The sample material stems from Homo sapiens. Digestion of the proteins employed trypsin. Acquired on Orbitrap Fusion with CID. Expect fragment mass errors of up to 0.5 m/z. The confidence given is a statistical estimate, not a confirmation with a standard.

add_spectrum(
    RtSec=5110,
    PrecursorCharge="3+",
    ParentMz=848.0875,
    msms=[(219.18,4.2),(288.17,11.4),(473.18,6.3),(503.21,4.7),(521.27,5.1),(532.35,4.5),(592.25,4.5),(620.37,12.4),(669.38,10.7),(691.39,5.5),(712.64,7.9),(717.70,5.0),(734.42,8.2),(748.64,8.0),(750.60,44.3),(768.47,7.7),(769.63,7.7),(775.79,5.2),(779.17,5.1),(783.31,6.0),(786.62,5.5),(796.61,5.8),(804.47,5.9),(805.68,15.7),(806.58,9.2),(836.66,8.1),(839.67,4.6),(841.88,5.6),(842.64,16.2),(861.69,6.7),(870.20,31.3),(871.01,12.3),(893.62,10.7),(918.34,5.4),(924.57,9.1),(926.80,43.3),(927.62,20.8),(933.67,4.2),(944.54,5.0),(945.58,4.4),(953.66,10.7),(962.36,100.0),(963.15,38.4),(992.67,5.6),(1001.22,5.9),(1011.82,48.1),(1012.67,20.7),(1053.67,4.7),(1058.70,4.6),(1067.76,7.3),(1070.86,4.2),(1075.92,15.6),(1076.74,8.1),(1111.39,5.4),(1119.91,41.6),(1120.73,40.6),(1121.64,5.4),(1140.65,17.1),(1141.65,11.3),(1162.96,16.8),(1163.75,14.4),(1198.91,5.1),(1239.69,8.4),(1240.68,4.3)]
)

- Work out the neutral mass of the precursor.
  2541.241 Da = 3 × (m/z − 1.00728).

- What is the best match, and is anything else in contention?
  * FASSQVALENANAVSEGVVHEDLR [0.99]

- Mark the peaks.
  219.18 b2
288.17 y2 or b3-H2O
503.21 b5-H2O
521.27 b5
532.35 y4
620.37 b6
669.38 y5
691.39 b7
748.64 y14++
768.47 y6
804.47 b8
805.68 y15++
870.20 y16++
924.57 y8
926.80 y17++
933.67 b9
962.36 y18++
1011.82 y19++
1053.67 y9
1075.92 y20++
1140.65 y10
1141.65 y10 13C
1162.96 y22++
1239.69 y11
1240.68 y11 13C

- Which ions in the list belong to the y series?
  y4, y5, y6, y8, y9, y10, y11, y14, y15, y16, y17, y18, y19, y20 and y22.